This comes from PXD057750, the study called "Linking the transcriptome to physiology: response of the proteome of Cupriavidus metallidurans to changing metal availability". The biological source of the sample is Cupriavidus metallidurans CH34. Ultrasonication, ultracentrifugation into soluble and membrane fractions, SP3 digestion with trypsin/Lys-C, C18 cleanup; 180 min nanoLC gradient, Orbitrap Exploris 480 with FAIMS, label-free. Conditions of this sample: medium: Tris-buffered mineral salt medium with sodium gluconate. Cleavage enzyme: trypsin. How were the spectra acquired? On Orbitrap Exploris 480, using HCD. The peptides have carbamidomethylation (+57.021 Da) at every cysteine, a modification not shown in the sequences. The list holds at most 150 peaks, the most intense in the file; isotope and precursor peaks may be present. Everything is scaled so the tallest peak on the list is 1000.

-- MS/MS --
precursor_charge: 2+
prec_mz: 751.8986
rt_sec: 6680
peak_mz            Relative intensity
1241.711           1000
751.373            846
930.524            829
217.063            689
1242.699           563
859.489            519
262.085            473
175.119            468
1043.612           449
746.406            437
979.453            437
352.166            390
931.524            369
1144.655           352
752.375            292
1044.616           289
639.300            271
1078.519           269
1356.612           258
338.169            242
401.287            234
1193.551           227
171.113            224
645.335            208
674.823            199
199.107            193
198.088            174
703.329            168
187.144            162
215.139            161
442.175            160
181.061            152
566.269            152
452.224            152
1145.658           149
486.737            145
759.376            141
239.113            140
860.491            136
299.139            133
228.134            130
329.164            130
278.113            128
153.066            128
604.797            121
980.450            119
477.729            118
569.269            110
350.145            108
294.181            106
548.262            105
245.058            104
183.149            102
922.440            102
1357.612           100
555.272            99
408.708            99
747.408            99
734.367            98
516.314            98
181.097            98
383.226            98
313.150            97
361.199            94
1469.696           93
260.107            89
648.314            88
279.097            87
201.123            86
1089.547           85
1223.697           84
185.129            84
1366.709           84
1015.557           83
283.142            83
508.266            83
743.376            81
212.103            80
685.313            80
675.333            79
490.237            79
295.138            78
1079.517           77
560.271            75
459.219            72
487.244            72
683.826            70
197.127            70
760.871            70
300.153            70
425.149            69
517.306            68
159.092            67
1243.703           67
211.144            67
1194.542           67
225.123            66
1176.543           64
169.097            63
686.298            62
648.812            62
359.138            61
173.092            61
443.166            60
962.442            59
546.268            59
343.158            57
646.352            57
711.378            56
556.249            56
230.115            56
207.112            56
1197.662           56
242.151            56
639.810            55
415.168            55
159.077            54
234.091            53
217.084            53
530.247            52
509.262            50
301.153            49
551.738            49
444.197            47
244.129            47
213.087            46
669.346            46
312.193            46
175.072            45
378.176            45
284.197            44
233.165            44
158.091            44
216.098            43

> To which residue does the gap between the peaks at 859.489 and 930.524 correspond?
The step is 71.035; alanine (A) has residue mass 71.037 and matches it.

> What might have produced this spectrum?
M[Oxidation]NPTLALTEDLIR
Reliability: firm, 99%

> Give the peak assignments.
1241.711  y11
930.524  y8
859.489  y7
262.085  b2
175.119  y1
1043.612  y9
746.406  y6
931.524  y8 13C
1144.655  y10
1044.616  y9 13C
401.287  y3
198.088  b2-CH4SO
442.175  b4-H2O
1145.658  y10 13C
860.491  y7 13C
294.181  PTL-H2O internal
245.058  b2-NH3
747.408  y6 13C
516.314  y4
383.226  PTLA internal
313.150  NPT internal
1223.697  y11-H2O
295.138  b3-CH4SO
359.138  b3
556.249  b5-NH3
234.091  a2
312.193  PTL internal
158.091  y1-NH3
Likely co-fragmented peptide: HTNVGGHISSFASAATLYDVGYNHFWR (4+), giving b2 239.113, y2 361.199, b4 452.224, y3 508.266, b6 566.269, b7 703.329, y7 979.453, y8 1078.519, y9 1193.551, y10 1356.612, y11 1469.696